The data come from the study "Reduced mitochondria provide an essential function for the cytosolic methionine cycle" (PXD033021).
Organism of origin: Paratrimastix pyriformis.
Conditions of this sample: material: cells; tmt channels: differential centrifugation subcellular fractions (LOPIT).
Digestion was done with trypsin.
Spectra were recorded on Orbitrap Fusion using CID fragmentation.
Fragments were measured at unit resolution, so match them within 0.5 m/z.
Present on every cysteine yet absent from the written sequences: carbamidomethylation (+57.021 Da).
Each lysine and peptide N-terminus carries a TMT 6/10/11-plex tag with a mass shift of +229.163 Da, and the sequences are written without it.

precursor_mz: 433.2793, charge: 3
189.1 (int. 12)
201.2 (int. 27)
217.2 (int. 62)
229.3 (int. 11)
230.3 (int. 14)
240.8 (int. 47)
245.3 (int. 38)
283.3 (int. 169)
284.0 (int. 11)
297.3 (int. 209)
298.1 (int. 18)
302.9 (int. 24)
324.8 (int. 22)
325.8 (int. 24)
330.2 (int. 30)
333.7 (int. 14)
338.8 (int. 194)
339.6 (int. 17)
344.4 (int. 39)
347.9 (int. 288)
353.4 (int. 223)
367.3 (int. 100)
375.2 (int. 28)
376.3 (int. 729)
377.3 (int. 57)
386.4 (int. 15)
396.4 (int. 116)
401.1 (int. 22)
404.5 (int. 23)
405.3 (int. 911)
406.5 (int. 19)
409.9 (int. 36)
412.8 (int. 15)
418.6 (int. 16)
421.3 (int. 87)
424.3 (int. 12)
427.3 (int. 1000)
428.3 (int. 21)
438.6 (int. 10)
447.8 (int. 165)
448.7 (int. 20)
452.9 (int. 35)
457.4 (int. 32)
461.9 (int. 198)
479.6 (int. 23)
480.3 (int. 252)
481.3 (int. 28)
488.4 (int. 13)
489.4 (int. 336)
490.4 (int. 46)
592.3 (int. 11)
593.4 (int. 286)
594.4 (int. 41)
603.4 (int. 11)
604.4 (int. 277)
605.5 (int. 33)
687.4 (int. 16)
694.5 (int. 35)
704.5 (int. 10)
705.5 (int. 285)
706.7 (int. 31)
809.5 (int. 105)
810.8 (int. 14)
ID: HLLTDIK
Estimated probability: 99%
Intensity explained: 85%
Bonds covered: 6 of 6
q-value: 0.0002
What each peak is: y1 at 376.3, y2 at 489.4, y2 2+ at 245.3, y3 at 604.4, y4 at 705.5, y4 2+ at 353.4, y5 2+ at 409.9, b1 at 367.3, b2 at 480.3, b2 2+ at 240.8, b3 at 593.4, b3 2+ at 297.3, b4 at 694.5, b4 2+ at 347.9, b5 at 809.5, b5 2+ at 405.3, b6 2+ at 461.9, y6-H2O 2+ at 457.4, b4-H2O 2+ at 338.8, b5-H2O 2+ at 396.4, precursor-H2O 3+ at 427.3, y1 13C at 377.3, b2 13C at 481.3, y2 13C at 490.4, b3 13C at 594.4, y3 13C at 605.5, y4 13C at 706.7